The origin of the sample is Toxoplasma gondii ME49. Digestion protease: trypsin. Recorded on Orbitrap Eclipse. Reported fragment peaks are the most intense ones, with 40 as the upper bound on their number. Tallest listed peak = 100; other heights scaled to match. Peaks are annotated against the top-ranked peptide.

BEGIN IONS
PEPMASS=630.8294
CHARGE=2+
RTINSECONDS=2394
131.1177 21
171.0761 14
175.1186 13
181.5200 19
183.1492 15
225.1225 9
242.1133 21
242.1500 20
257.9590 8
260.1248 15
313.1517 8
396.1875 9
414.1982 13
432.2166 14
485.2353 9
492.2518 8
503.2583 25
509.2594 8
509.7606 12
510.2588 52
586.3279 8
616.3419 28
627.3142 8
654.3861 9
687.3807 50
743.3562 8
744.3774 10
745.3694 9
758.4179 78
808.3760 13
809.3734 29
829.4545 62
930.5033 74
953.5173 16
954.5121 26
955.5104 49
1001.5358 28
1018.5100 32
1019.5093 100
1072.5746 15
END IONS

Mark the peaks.
y1 at 175.1186 | y5 at 503.2583 | y6 at 616.3419 | y7 at 687.3807 | y10 at 930.5033 | y11 at 1001.5358 | y12 at 1072.5746 | b3 at 260.1248 | b5 at 432.2166 | b9 at 758.4179 | b10 at 829.4545 | b2-18 at 171.0761 | b3-18 at 242.1133 | b4-18 at 313.1517 | b5-18 at 414.1982 | b6-18 at 485.2353 | b8-18 at 627.3142 | b12-18 at 953.5173

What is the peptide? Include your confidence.
TSAATAAALAAADR - secure

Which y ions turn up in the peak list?
y1, y5, y6, y7, y10, y11 and y12.

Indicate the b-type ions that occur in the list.
b3, b5, b9 and b10.

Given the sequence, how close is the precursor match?
m/z calculated: 630.8308. Resulting error: -2.2 ppm.